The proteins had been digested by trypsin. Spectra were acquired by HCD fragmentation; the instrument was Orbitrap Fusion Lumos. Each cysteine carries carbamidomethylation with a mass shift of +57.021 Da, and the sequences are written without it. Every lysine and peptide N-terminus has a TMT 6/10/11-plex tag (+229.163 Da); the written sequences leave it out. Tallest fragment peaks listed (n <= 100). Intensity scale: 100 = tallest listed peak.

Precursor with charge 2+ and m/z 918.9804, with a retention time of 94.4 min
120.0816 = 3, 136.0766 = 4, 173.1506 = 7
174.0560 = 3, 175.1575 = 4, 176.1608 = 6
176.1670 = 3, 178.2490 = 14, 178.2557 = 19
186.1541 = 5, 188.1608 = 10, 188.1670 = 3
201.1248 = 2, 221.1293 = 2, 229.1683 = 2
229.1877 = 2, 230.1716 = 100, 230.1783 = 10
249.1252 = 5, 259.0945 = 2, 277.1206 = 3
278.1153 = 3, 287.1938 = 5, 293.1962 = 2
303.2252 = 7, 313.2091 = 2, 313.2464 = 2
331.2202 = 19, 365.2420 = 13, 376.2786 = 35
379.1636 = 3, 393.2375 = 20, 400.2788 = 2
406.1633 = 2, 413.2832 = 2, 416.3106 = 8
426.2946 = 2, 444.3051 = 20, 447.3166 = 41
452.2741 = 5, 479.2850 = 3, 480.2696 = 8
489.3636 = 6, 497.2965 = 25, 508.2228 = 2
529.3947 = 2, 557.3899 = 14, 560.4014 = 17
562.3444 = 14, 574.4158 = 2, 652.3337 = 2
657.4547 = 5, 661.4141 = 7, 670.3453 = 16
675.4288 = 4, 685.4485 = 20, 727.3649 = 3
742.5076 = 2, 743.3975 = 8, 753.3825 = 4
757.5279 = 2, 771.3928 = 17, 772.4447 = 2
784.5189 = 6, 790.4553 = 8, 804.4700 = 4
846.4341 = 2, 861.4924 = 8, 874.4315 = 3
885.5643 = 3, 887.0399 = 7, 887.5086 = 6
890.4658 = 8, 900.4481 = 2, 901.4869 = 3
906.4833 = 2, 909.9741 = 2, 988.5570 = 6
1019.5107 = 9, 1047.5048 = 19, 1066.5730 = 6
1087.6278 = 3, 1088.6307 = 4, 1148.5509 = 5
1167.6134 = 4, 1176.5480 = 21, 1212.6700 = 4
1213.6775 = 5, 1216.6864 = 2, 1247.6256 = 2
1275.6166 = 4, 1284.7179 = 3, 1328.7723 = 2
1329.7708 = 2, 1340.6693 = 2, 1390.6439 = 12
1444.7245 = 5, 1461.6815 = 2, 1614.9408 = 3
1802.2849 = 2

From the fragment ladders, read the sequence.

From precursor m/z 918.9804 and charge 2+, the neutral mass comes to 1835.946 Da.

From a start of water plus a proton (19.018), the y ions read from the C-terminal end:
y1 376.2786: +357.2608 = K(+229.16)
y2 447.3166: +71.0380 = A
y3 562.3444: +115.0278 = D
y4 661.4141: +99.0697 = V
y5 790.4553: +129.0412 = E
y7 1066.5730: +276.1177 = a gap (could be E + F, in either order)
y8 1167.6134: +101.0404 = T
y10 1444.7245: +277.1111 = a gap (could be N + Y, in either order)
What is left from the last y ion to MH+: 392.23 = Y with the terminal +229.16

b ions read from the N-terminal end; the starting point is a proton (1.007):
b1 393.2375: +392.2302 = Y with the terminal +229.16
b2 480.2696: +87.0321 = S
b3 670.3453: +190.0757 = W(+3.99)
b4 771.3928: +101.0475 = T
b6 1047.5048: +276.1120 = a gap (could be E + F, in either order)
b7 1176.5480: +129.0432 = E
b8 1275.6166: +99.0686 = V
b9 1390.6439: +115.0273 = D
b10 1461.6815: +71.0376 = A
Delta mass, final b ion to full peptide (MH+ minus water): 357.26 = K(+229.16)

So far the sequence reads YSW(kyn)T<276.1120>EVDAK, with masses in place of the unread parts.

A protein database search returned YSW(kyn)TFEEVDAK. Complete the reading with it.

Gap 276.1120 -> FE (276.111)
The peptide's calculated mass is 1835.935 Da.

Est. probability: 90%
Interpreted peaks:
mz,ion
230.1716,cleaved tag
447.3166,y2
376.2786,y1
1176.5480,b7
393.2375,b1
1047.5048,b6
771.3928,b4
670.3453,b3
562.3444,y3
365.2420,a1
1390.6439,b9
1019.5107,a6
743.3975,a4
480.2696,b2
790.4553,y5
661.4141,y4
1066.5730,y7
452.2741,a2
1444.7245,y10
1148.5509,a7
753.3825,b4-H2O
1167.6134,y8
1275.6166,b8
136.0766,immonium Y
120.0816,immonium F
901.4869,y6-H2O
379.1636,int. SW(kyn)T
1340.6693,y9-NH3
652.3337,b3-H2O
406.1633,int. FEE
1247.6256,a8
772.4447,y5-H2O
1461.6815,b10
900.4481,b5-H2O
909.9741,p-H2O++